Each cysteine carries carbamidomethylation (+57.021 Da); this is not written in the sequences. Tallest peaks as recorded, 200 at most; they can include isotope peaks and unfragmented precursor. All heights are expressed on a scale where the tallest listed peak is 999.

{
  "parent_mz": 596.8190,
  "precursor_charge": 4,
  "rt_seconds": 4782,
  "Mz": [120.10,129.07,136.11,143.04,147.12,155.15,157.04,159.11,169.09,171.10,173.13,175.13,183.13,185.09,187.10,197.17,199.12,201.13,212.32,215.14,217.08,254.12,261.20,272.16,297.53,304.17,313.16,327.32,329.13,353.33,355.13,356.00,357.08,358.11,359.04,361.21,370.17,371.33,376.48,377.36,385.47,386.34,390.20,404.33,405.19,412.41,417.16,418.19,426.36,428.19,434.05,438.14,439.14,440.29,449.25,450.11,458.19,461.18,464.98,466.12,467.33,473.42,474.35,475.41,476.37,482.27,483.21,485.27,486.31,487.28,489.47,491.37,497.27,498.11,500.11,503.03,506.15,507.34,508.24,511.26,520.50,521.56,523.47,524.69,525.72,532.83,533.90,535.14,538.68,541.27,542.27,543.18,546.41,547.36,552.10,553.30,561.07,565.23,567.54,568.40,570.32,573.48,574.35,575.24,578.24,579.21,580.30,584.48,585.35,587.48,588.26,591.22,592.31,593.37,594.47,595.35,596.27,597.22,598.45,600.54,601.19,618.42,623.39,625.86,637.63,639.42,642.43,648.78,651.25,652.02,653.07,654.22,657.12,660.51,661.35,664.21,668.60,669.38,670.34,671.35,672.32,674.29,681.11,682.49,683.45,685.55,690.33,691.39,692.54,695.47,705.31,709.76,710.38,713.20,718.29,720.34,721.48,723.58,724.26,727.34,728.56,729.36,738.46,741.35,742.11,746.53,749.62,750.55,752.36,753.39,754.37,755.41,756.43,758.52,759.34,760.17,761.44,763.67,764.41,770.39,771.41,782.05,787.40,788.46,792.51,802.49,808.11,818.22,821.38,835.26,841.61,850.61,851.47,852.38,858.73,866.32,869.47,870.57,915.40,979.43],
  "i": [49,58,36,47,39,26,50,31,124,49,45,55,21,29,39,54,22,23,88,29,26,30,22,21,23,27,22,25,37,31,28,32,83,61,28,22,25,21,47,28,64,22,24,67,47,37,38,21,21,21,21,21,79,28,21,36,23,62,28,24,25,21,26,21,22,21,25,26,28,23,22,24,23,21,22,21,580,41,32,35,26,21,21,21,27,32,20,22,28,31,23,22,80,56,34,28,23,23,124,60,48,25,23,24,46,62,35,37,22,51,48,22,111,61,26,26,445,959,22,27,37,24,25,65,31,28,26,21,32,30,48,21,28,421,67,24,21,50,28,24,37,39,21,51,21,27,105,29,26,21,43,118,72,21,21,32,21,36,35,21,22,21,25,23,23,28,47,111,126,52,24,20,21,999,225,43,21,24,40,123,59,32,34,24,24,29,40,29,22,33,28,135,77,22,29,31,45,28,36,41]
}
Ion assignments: y1 (175.13), y2 (304.17), y12^3+ (506.15), p-18^4+ (592.31), y10^2+ (660.51), y11^2+ (709.76), b7-18 (752.36), y12^2+ (758.52), b7 (770.39), b7 13C (771.41)
Sequences that fit:
  LKQEAVTVPVCEDQLKEIER	99%
PTMs: only the fixed ones | Molecular formula: C102H174N28O35S | Precursor error: +2.2 ppm | Cleavages seen: 6 of 19 | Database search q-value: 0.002 | Protein: Serine/threonine-protein kinase SMG1 (Smg1, Q8BKX6) | Protein positions: 2726-2745 | Taxon: Mus musculus | Order not shown by the fragments: L1-T7, C11-I18

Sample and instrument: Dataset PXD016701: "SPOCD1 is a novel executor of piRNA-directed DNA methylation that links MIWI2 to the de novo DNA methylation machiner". Species: Mus musculus. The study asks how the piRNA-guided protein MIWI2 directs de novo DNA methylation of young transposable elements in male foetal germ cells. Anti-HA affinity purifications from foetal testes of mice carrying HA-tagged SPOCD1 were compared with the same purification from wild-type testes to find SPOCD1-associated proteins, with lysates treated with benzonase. E16.5 foetal testes (50 per replicate) lysed hypotonically, benzonase-treated, anti-HA magnetic bead IP, Rapigest elution, trypsin digestion, STAGE-tip desalting; nanoLC (50 cm EasySpray) on Orbitrap Fusion Lumos, label-free DDA. Recorded for this sample: material: foetal testis; time: embryonic day 16.5; genotype: Spocd1 HA-tagged (Spocd1HA/+); treatment: benzonase; extract: anti-HA immunoprecipitation. The peptides result from digestion with trypsin. Instrument: Orbitrap Fusion Lumos (fragmentation by HCD). Fragment tolerance: 0.5 m/z.